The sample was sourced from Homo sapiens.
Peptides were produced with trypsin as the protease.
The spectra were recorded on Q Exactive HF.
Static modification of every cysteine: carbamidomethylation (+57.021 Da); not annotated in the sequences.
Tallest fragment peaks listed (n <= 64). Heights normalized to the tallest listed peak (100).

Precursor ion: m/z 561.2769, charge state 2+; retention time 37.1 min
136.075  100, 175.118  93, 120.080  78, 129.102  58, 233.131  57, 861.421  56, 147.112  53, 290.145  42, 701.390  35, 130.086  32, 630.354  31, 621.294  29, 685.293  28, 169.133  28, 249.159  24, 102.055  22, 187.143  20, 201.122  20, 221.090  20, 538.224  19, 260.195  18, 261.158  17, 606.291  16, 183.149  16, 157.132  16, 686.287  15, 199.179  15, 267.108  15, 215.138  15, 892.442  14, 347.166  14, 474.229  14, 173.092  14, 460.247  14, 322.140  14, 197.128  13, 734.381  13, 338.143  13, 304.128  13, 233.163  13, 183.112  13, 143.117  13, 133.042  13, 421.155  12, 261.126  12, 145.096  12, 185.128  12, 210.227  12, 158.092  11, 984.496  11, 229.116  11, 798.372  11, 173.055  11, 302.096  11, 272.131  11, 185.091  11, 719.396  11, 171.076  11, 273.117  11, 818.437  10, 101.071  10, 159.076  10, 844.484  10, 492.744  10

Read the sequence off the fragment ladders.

The 2+ precursor at m/z 561.2769 corresponds to a neutral mass of 1120.539 Da.

y ions read from the C-terminal end; the starting point is water plus a proton (19.018):
y1 175.118: +156.100 = R
y2 290.145: +115.027 = D
y3 347.166: +57.021 = G
y4 460.247: +113.081 = L/I
y6 630.354: +170.107 = a gap (could be A + V, or G + L/I, in either order)
y7 701.390: +71.036 = A
y8 861.421: +160.031 = C(+57.02)
Going from the last y ion to the whole peptide (MH+): 260.13 = a gap (could be L/I + M(+15.99), or P + Y, in either order)

From the N-terminus, the b series, with one proton (1.007) as its origin:
b2 261.126: +260.119 = a gap (could be L/I + M(+15.99), or P + Y, in either order)
b3 421.155: +160.029 = C(+57.02)

Combined: (260.119 Da)CA(170.107 Da)LGDR. These steps give only the mass of each gap. L is written for L/I.

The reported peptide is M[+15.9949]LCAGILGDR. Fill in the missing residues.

Gap 260.119 -> M[+15.9949]L (260.119)
Gap 170.107 -> GI (170.106)
Peptide mass: 1120.537 Da (calculated).

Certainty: 0.99
Marked peaks: 175.118 [y1]; 233.131 [a2]; 861.421 [y8]; 290.145 [y2]; 701.390 [y7]; 630.354 [y6]; 347.166 [y3]; 460.247 [y4]; 197.128 [b2-CH4SO]; 133.042 [immonium C(cam)]; 421.155 [b3]; 261.126 [b2]; 158.092 [y1-NH3]; 272.131 [y2-H2O]; 273.117 [y2-NH3]